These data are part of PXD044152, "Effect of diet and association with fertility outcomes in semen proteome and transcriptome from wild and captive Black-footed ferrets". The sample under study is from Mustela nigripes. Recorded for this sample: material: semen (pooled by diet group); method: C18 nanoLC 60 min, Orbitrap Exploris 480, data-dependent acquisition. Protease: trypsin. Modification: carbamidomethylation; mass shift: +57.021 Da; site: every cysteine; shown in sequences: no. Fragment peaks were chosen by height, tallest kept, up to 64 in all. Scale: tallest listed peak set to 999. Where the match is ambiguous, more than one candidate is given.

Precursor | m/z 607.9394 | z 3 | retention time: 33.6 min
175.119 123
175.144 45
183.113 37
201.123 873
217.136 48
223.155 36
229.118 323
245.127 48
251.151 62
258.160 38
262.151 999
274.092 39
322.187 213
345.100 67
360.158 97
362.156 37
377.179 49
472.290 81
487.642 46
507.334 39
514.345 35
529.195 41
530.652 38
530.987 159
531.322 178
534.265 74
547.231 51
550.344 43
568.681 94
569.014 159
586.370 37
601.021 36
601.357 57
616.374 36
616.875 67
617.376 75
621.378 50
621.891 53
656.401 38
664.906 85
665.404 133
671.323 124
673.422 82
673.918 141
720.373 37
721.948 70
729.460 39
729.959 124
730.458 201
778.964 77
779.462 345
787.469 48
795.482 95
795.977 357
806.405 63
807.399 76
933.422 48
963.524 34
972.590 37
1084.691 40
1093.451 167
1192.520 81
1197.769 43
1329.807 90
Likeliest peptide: VESGAWVCFDHPDFR, probability 99%
Molecular formula: C82H112N22O24S
Monoisotopic mass: 1820.7941 Da
Error: +1.3 ppm
Explained intensity: 30%
Bonds covered: 8 of 14
Protein match: Gamma-crystallin N (CRYGN, M3YC57)
Order not fixed by the main ion series: V1-E2, S3-W6, F9-D10, P12-D13
Annotated peaks:
ion	m/z
a2	201.123
b2	229.118
y2	322.187
y8	1093.451
y5	671.323
y1	175.119
int(PDF)	360.158
y9	1192.520
y4	534.265
y8++	547.231
y7	933.422